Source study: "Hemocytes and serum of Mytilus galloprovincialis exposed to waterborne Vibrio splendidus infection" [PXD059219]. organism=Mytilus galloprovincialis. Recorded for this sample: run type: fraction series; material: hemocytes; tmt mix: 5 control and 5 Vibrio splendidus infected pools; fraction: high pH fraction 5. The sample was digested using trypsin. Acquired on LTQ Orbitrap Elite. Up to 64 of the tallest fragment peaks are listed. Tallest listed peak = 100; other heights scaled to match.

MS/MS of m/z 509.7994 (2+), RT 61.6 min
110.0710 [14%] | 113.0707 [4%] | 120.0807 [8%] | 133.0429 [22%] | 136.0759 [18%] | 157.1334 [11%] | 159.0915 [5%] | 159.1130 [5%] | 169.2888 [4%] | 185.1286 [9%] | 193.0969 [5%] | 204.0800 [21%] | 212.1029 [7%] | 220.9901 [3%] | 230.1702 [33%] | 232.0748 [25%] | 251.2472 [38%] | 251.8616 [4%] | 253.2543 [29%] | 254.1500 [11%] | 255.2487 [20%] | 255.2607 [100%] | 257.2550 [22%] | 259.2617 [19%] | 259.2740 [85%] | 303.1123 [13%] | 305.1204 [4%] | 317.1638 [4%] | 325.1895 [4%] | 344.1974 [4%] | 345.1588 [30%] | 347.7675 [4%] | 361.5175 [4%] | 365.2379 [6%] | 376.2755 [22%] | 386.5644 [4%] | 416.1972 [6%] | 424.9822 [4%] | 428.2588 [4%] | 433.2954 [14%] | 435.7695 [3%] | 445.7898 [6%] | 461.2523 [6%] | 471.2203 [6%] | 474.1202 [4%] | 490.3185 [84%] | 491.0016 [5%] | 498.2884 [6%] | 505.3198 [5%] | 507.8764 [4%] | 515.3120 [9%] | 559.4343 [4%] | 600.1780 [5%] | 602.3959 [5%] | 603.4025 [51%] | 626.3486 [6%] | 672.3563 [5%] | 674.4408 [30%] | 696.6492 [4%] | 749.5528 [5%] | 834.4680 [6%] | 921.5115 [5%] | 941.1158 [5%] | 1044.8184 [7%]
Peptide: LAC(+57.02)ALGGK(+229.16)
Assignment confidence: 99%
Other contenders: n/a
Modifications: carbamidomethylation on C3 and a TMT 6/10/11-plex tag on K8 | Formula: C41[13C]4H80N11[15N]O12S | Calculated mass: 1017.5844 Da | Backbone bonds with an ion: 6 of 7 | From protein: Importin-5 (MGAL_10B032382, A0A8B6ET20) | Taxon: Mytilus galloprovincialis | Neutral mass: 1017.584 Da
Peak annotations:
376.28  y1
433.30  y2
490.32  y3
603.40  y4
674.44  y5
834.47  y6
185.13  b2
345.16  b3
416.20  b4
157.13  a2
317.16  a3
303.11  int AC(+57.02)A
133.04  C(cam) immonium
230.17  cleaved tag